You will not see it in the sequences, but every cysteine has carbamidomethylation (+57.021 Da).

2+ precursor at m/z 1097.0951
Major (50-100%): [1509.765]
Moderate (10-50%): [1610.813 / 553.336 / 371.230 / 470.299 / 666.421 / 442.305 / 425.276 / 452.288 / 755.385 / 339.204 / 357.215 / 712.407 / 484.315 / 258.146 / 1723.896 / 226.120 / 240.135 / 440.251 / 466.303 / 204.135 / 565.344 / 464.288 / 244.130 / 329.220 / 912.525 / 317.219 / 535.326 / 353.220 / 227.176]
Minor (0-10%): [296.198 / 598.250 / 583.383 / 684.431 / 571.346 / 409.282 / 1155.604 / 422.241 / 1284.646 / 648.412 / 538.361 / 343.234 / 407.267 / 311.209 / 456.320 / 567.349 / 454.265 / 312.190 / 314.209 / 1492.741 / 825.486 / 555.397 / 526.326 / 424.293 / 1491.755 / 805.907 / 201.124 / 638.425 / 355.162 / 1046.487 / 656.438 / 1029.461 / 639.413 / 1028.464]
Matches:
1. VGSLLLTPQENESLFTFLGK, 0.99
Modified residues: none | Chemical formula: C101H161N23O31 | Calculated mass: 2192.1729 Da | Error: +1.3 ppm | Share of listed intensity explained: 73% | Bond coverage: 13 of 19 | Source protein: Actin nucleation-promoting factor WASL (WASL, O00401) | Location: 17-36 | Species: Homo sapiens | Observed mass: 2192.176 Da | Order taken from the database: V1-S3, P8-Q9, N11-E12, F15-T16, G19-K20
Peak labels: 1509.765 y13, 1610.813 y14, 371.230 int(GSLL), 470.299 b5, 666.421 b7-H2O, 442.305 a5, 425.276 int(LLTP), 452.288 b5-H2O, 755.385 y13++, 339.204 b4-H2O, 357.215 b4, 712.407 y6, 258.146 int(GSL), 1723.896 y15, 226.120 b3-H2O, 240.135 int(GSL-H2O), 440.251 int(LTPQ), 204.135 y2, 464.288 y4, 244.130 b3, 329.220 a4, 912.525 y8, 317.219 y3, 227.176 int(LL), 296.198 int(SLL-H2O), 598.250 int(PQENE), 583.383 b6, 684.431 b7, 1155.604 y10, 1284.646 y11, 312.190 int(LTP), 314.209 int(SLL), 1492.741 y13-NH3, 825.486 y7, 1491.755 y13-H2O, 805.907 y14++, 201.124 int(SL), 355.162 int(PQE), 656.438 a7

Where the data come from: The sample was taken from Homo sapiens. Fragmentation method: HCD.